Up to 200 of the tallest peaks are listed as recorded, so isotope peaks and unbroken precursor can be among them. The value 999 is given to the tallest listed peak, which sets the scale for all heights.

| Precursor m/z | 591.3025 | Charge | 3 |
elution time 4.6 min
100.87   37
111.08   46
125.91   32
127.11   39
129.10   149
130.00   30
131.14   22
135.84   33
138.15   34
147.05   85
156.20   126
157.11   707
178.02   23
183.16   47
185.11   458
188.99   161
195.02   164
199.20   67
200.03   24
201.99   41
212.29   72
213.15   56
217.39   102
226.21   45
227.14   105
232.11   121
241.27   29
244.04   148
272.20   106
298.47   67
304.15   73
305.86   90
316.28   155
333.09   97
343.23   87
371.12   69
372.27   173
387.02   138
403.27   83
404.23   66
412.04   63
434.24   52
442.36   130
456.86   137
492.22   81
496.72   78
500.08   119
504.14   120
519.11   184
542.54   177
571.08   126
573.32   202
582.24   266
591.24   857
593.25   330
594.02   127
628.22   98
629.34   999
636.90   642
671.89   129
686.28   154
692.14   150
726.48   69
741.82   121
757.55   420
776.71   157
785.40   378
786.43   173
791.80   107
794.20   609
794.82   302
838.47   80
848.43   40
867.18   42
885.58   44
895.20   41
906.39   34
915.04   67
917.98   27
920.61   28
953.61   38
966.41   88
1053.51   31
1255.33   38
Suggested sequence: ALSEVSGENQKGPAATGR [99%]
Formula: C72H122N24O28
Error: -0.2 ppm
Cleavages seen: 9 of 17
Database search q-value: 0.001
Order taken from the database: A1-L2, S6-N9, G12-A15, G17-R18
Marked peaks:
232.11,y(2)
333.09,y(3)
629.34,y(7)
757.55,y(8)
885.58,y(9)
636.90,y(13)^2+
686.28,y(14)^2+
794.20,y(16)^2+
185.11,b(2)
272.20,b(3)
785.40,y(16)-18^2+
244.04,a(3)
157.11,a(2) or y(1)-18
500.08,b(5) or y(10)^2+

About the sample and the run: The proteins were cleaved with trypsin. Acquired on Orbitrap Fusion Lumos. Fragment tolerance: 0.5 m/z.